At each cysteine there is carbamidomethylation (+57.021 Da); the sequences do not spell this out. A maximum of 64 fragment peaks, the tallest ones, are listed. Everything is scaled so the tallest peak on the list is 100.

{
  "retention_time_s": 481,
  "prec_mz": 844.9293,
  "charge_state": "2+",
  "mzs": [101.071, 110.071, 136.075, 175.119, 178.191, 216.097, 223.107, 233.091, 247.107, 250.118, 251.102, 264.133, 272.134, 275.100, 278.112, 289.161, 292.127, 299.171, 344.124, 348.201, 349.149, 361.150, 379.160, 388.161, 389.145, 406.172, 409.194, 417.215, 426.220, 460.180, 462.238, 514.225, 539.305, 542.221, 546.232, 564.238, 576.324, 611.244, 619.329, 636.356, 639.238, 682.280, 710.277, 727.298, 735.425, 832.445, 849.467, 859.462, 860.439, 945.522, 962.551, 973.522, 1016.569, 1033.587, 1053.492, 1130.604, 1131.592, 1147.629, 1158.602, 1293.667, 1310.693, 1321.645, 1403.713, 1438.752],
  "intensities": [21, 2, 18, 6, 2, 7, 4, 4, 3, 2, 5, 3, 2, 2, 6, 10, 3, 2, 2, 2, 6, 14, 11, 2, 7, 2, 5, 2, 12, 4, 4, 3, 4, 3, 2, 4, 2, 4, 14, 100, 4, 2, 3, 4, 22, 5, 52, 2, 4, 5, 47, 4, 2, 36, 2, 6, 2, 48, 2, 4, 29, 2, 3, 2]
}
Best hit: YSQYNALNVPLHNR
How sure: near certain
PTMs: none | Chemical formula: C75H113N23O22 | Error: +0.6 ppm | Cleavages seen: 12 of 13 | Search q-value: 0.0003 | Precursor neutral mass: 1687.844 Da
Labelled peaks: 175.119 y1, 289.161 y2, 426.220 y3, 539.305 y4, 636.356 y5, 735.425 y6, 849.467 y7, 962.551 y8, 1033.587 y9, 1147.629 y10, 1310.693 y11, 1438.752 y12, 251.102 b2, 379.160 b3, 542.221 b4, 727.298 b6, 1053.492 b9, 272.134 y2-NH3, 409.194 y3-NH3, 619.329 y5-NH3, 832.445 y7-NH3, 945.522 y8-NH3, 1016.569 y9-NH3, 1130.604 y10-NH3, 1293.667 y11-NH3, 233.091 b2-H2O, 361.150 b3-H2O, 639.238 b5-NH3, 710.277 b6-NH3, 223.107 a2, 514.225 a4, 216.097 SQ internal, 250.118 YN-CO internal, 264.133 QY-CO internal, 278.112 YN internal, 292.127 QY internal, 299.171 NAL internal, 348.201 PLH internal, 349.149 YNA internal, 406.172 QYN internal, 101.071 imm(Q), 110.071 imm(H), 136.075 imm(Y)

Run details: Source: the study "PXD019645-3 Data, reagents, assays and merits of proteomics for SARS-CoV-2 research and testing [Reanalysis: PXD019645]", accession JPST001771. Recorded for this sample: material: cells. The digest was prepared with trypsin. Instrument: Orbitrap Fusion Lumos.